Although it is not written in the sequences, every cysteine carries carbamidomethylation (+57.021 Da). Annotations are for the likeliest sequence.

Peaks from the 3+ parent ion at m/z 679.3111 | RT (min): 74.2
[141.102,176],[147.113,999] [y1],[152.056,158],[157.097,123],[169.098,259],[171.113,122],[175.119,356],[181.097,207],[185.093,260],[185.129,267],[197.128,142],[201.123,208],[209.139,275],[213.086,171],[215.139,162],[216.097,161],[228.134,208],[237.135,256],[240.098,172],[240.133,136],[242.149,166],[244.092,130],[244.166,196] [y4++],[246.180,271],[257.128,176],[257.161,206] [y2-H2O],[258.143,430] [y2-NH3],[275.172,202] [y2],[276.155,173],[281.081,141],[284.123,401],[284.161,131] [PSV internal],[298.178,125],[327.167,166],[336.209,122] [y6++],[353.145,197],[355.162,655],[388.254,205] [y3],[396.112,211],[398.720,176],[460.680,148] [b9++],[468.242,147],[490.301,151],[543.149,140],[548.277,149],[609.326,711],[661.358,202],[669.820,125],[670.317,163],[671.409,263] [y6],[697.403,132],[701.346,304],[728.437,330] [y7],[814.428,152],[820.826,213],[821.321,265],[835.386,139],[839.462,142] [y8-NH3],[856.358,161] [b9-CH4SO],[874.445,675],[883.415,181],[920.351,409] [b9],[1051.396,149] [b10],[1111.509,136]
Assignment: AM[+15.9949]THSFGGDMEQGPSVIQK - very likely, 90%
Formula: C85H134N24O30S2
Calculated monoisotopic mass: 2034.9139 Da
Precursor error: -1.2 ppm
Share of listed intensity explained: 27%
Bond coverage: 8 of 18
Taxon: Caenorhabditis elegans
Order not fixed by the main ion series: A1-D9, E11-Q12, P14-S15

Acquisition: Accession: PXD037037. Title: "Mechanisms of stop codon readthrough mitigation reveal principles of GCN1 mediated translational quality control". Species in the dataset: Caenorhabditis elegans and Homo sapiens. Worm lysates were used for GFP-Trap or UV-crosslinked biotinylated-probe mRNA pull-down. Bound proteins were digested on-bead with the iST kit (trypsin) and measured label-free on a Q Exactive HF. Proteolytic enzyme: trypsin. The spectra come from Q Exactive HF, and fragmentation was by HCD.